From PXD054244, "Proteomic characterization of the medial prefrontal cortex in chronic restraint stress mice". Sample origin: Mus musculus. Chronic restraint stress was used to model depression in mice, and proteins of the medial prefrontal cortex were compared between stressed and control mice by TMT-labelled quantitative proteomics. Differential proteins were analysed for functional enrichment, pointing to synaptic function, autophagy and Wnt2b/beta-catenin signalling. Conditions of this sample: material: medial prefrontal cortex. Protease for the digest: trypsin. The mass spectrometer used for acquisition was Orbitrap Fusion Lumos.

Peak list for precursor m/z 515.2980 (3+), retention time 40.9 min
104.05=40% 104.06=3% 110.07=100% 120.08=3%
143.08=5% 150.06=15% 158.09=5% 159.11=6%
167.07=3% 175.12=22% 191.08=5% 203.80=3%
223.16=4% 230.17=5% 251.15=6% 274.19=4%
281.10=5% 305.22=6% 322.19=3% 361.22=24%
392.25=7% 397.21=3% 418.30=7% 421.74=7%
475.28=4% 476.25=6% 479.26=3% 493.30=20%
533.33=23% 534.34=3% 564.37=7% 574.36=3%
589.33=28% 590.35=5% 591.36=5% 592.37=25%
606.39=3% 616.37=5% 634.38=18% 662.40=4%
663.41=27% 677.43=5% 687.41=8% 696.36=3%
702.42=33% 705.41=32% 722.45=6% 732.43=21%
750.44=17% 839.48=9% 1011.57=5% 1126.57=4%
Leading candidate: [TMTpro]-IDTAHLLDSVR
P(correct): 99%
Mods: a TMTpro tag on the N-terminus; Calculated monoisotopic mass: 1542.8690 Da; Share of listed intensity explained: 57%; Cleavages seen: 10 of 10; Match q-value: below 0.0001; From protein: 2-(3-amino-3-carboxypropyl)histidine synthase subunit 1 (Dph1, Q5NCQ5); Precursor neutral mass: 1542.872 Da
What each peak is:
110.07  immonium H
158.09  y1-NH3
175.12  y1
223.16  int(HL-CO)
251.15  int(HL)
274.19  y2
305.22  tag ion
361.22  y3
418.30  b1
421.74  b5^2
476.25  y4
533.33  b2
589.33  y5
606.39  a3
616.37  b3-H2O
634.38  b3
687.41  b4-H2O
702.42  y6
705.41  b4
839.48  y7
1011.57  y9